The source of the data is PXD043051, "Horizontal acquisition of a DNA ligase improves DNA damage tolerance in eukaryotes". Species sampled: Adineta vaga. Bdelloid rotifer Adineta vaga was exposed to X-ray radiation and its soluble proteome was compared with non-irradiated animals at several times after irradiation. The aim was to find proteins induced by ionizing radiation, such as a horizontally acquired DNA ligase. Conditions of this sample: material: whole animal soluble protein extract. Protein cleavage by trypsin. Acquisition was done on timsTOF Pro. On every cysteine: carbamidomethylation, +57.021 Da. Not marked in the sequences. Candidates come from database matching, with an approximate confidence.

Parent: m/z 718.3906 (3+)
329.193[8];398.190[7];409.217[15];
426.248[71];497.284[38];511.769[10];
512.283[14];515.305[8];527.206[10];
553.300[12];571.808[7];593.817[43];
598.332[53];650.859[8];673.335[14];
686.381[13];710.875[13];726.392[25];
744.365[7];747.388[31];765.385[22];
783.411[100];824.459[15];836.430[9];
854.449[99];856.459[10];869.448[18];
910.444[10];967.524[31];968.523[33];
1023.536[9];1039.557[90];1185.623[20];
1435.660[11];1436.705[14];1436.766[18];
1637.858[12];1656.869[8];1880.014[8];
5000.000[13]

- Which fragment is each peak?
  329.193 [y3 +PGR]; 426.248 [y4 +P]; 497.284 [y5 +A]; 598.332 [y6 +T]; 726.392 [y7 +Q]; 783.411 [y8 +G]; 854.449 [y9 +A]; 967.524 [y10 +I]; 673.335 [b7]; 869.448 [b9 +PV]; 968.523 [b10 +V]; 1039.557 [b11 +A]; 593.817 [b12++ +F]; 1656.869 [b17]; 409.217 [y4-NH3]; 511.769 [b11-NH3++]

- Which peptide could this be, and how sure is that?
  {"NTGSNAKPVVAFIAGQTAPPGR": 0.99}

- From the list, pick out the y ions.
  y3, y4, y5, y6, y7, y8, y9 and y10.

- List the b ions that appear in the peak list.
  b7, b9, b10, b11, b12 and b17.